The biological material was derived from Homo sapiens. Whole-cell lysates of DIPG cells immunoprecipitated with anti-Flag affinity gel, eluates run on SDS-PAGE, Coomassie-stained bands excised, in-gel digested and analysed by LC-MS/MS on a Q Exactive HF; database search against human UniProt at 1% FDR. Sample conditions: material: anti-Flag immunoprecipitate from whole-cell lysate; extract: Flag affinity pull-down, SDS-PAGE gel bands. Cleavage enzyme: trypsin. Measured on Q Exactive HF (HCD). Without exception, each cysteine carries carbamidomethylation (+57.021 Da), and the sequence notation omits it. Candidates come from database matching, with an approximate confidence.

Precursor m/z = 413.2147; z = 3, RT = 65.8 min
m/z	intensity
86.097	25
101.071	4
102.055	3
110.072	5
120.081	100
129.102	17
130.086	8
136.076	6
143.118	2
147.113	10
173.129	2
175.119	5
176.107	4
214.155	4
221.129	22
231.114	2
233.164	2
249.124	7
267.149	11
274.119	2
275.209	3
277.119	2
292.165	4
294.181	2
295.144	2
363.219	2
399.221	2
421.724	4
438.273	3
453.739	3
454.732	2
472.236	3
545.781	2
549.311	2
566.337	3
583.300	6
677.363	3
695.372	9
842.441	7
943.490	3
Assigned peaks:
147.113	y1 +K
275.209	y2 +K
438.273	y3 +Y
695.372	y5 +EQ
842.441	y6 +F
421.724	y6^2
943.490	y7 +T
545.781	y8^2 +F
295.144	b2 +FF
129.102	y1-H2O
130.086	y1-NH3
677.363	y5-H2O
267.149	a2
221.129	internal-FT-CO
231.114	internal-FT-H2O
249.124	internal-FT
277.119	internal-FE
292.165	internal-YK
101.071	Q immonium
102.055	E immonium
120.081	F immonium
136.076	Y immonium
Proposed peptide: FFTFEQYKK 0.99
Molecular formula: C62H84N12O15
Intensity explained: 76%
Bonds covered: 7 of 8
From protein: Mitochondrial 2-oxodicarboxylate carrier (SLC25A21, Q9BQT8)
Position in protein: 91-99
Species: Homo sapiens
Measured neutral mass: 1236.622 Da